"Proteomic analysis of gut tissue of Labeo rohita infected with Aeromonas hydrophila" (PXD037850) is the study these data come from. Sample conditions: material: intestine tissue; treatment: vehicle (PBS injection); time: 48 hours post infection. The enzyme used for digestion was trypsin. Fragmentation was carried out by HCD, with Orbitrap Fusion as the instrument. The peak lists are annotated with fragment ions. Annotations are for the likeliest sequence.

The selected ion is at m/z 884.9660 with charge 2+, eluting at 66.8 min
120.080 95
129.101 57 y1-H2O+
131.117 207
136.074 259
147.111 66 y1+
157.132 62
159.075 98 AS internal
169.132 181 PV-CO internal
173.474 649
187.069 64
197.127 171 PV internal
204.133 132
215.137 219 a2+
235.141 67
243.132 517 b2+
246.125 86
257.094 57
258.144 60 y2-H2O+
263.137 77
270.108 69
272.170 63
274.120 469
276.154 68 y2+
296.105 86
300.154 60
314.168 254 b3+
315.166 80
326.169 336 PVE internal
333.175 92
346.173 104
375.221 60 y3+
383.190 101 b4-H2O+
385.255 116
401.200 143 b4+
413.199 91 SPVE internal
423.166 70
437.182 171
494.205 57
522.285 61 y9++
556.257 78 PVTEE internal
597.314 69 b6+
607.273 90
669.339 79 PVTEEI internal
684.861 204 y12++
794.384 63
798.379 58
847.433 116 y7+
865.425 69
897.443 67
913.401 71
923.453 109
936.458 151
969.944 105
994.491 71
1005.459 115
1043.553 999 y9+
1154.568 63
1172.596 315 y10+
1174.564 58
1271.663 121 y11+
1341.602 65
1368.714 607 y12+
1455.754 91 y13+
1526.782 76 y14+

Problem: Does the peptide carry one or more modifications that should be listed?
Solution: No, nothing to report.

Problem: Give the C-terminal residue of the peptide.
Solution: K = lysine.

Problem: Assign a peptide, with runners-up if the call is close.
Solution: LEASPVEPVTEEIVEK [secure, 99%]

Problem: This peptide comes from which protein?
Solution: Calphotin-like isoform X1 (ROHU_010073, A0A498LYL1), residues 342 to 357.

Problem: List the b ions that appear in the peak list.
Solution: b2, b3, b4 and b6.

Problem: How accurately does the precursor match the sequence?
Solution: A theoretical m/z of 884.9644 puts the error at +1.8 ppm.